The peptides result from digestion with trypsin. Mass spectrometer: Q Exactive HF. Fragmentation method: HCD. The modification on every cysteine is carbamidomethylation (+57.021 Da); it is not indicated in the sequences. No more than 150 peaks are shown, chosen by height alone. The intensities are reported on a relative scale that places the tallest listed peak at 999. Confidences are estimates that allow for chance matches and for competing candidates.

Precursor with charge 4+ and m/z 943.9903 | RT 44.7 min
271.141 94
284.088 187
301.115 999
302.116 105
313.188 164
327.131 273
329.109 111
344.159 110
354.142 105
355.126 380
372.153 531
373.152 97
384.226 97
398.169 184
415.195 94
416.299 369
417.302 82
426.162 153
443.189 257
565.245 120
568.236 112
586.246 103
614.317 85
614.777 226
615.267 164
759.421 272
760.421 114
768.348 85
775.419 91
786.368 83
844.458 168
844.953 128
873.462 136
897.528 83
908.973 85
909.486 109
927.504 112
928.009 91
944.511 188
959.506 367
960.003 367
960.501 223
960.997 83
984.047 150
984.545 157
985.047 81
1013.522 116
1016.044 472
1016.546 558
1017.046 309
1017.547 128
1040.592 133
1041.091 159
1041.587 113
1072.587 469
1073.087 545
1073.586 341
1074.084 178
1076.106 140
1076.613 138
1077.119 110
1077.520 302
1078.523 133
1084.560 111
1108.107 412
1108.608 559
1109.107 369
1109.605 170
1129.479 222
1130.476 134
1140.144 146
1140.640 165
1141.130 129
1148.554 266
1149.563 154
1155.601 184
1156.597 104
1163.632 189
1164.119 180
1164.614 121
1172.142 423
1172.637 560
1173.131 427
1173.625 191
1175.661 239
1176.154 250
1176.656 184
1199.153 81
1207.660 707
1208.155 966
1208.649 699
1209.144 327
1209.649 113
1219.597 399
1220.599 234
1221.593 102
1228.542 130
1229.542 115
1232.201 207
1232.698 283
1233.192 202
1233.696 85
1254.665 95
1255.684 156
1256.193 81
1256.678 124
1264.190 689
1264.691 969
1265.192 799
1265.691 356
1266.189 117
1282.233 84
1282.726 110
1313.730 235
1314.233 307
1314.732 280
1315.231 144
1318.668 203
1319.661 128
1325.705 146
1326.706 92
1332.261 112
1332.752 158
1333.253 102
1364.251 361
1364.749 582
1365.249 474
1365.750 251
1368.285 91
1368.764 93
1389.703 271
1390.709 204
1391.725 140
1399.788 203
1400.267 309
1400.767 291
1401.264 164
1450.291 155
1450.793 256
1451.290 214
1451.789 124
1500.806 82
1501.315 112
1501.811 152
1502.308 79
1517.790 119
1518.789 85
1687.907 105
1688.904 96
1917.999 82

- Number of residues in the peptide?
  38 residues.

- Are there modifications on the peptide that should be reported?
  Yes. Modification(s): oxidation on M31.

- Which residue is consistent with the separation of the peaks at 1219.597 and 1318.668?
  The observed gap, 99.071, agrees with the residue mass of valine (V), 99.068.

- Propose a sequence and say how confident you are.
  ANDAAGDGTTTATVLAQAIITEGLKAVAAGM[Oxidation]NPMDLKR
Certainty: almost certain

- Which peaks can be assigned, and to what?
  y3 +LKR = 416.299, y6 +PMD = 759.421, y7 +N = 873.462, y9 +GM[Oxidation] = 1077.520, y10 +A = 1148.554, y11 +A = 1219.597, y12 +V = 1318.668, y13 +A = 1389.703, y14 +K = 1517.790, y16 +GL = 1687.907, y16++ = 844.458, y17++ +E = 908.973, y18 +T = 1917.999, y18++ = 959.506, y19++ +I = 1016.044, y20++ +I = 1072.587, y21++ +A = 1108.107, y22++ +Q = 1172.142, y23++ +A = 1207.660, y24++ +L = 1264.190, y25++ +V = 1313.730, y26++ +T = 1364.251, y27++ +A = 1399.788, y28++ +T = 1450.291, y29++ +T = 1500.806, b3 +AND = 301.115, b4 +A = 372.153, b5 +A = 443.189, y9-CH4SO = 1013.522, y10-CH4SO = 1084.560, y11-CH4SO = 1155.601, y12-CH4SO = 1254.665, y13-CH4SO = 1325.705, y18-CH4SO++ = 927.504, y19-CH4SO++ = 984.047, y20-CH4SO++ = 1040.592, y21-CH4SO++ = 1076.106, y22-NH3++ = 1163.632, y23-CH4SO++ = 1175.661, y23-NH3++ = 1199.153, y24-CH4SO++ = 1232.201, y24-NH3++ = 1255.684, y26-CH4SO++ = 1332.261, b3-NH3 = 284.088, b4-H2O = 354.142, b4-NH3 = 355.126, b5-NH3 = 426.162, b13-H2O = 1129.479, b14-H2O = 1228.542, a4 = 344.159, a5 = 415.195, internal AQA = 271.141, internal LAQ = 313.188, internal LAQA = 384.226, b3 13C = 302.116, b4 13C = 373.152, y3 13C = 417.302, y6 13C = 760.421, y16++ 13C = 844.953, y18-CH4SO++ 13C = 928.009, y18++ 13C = 960.003, y18++ 13C2 = 960.501, y18++ 13C3 = 960.997, y19-CH4SO++ 13C = 984.545, y19-CH4SO++ 13C2 = 985.047, y19++ 13C = 1016.546, y19++ 13C2 = 1017.046, y19++ 13C3 = 1017.547, y20-CH4SO++ 13C = 1041.091, y20-CH4SO++ 13C2 = 1041.587, y20++ 13C = 1073.087, y20++ 13C2 = 1073.586, y20++ 13C3 = 1074.084, y21-CH4SO++ 13C = 1076.613, y21-CH4SO++ 13C2 = 1077.119, y9 13C = 1078.523, y21++ 13C = 1108.608, y21++ 13C2 = 1109.107, y21++ 13C3 = 1109.605, b13-H2O 13C = 1130.476, y10 13C = 1149.563, y11-CH4SO 13C = 1156.597, y22++ 13C = 1172.637, y22++ 13C2 = 1173.131, y22++ 13C3 = 1173.625, y23-CH4SO++ 13C = 1176.154, y23-CH4SO++ 13C2 = 1176.656, y23++ 13C = 1208.155, y23++ 13C2 = 1208.649, y23++ 13C3 = 1209.144, y11 13C = 1220.599, y11 13C2 = 1221.593, b14-H2O 13C = 1229.542, y24-CH4SO++ 13C = 1232.698, y24-CH4SO++ 13C2 = 1233.192, y24-CH4SO++ 13C3 = 1233.696, y24-NH3++ 13C = 1256.193, y24++ 13C = 1264.691, y24++ 13C2 = 1265.192, y24++ 13C3 = 1265.691, y25++ 13C = 1314.233, y25++ 13C2 = 1314.732, y25++ 13C3 = 1315.231, y12 13C = 1319.661, y13-CH4SO 13C = 1326.706, y26-CH4SO++ 13C = 1332.752, y26-CH4SO++ 13C2 = 1333.253, y26++ 13C = 1364.749, y26++ 13C2 = 1365.249, y26++ 13C3 = 1365.750, y13 13C = 1390.709, y28++ 13C = 1450.793, y28++ 13C2 = 1451.290, y28++ 13C3 = 1451.789, y29++ 13C = 1501.315, y29++ 13C2 = 1501.811, y29++ 13C3 = 1502.308, y14 13C = 1518.789, y16 13C = 1688.904

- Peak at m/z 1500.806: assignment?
  m/z 1500.806 is y29++: the last 29 residues (TTATVLAQAIITEGLKAVAAGMNPMDLKR), charge 2+.

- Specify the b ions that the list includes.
  b3, b4 and b5.

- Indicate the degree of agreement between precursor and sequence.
  We calculate m/z 943.9857, so the error is +4.9 ppm.

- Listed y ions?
  y3, y6, y7, y9, y10, y11, y12, y13, y14, y16, y17, y18, y19, y20, y21, y22, y23, y24, y25, y26, y27, y28 and y29.